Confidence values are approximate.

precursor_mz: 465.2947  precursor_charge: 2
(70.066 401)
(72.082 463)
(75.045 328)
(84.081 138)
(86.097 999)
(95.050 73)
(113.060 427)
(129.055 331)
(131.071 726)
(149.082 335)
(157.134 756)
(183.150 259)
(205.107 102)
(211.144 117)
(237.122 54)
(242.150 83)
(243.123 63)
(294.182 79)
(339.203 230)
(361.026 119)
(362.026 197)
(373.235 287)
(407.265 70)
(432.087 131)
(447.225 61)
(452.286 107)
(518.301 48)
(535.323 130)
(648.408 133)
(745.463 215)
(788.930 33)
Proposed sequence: AIPIQIFK - 99%
Modified residues: none
Chemical formula: C46H76N10O10
Error: +0.3 ppm
Protein: DNA-directed DNA polymerase (PF3D7_0630300, C6KTD8)
Fragment matches:
86.097,imm. L/I
157.134,a2
70.066,imm. P
373.235,y6++
183.150,int(IP-CO)
339.203,int(PIQ)
745.463,y6
84.081,imm. K-NH3
648.408,y5
535.323,y4
211.144,int(IP)
452.286,int(IPIQ)
242.150,int(IQ)
294.182,y2
407.265,y3
518.301,y4-NH3

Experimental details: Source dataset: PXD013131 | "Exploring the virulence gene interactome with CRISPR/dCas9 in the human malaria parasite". Biological source: Plasmodium falciparum 3D7. Formaldehyde cross-linked ring-stage parasites, nuclear chromatin sonicated, anti-HA immunoprecipitation of dCas9-3HA, on-bead trypsin/LysC digestion, C18 StageTip desalting; nanoLC-MS/MS data-dependent label-free on Q Exactive HF-X. Experimental condition: strain: 3D7. The proteins underwent trypsin digestion. Recorded with HCD fragmentation (instrument: Q Exactive HF-X).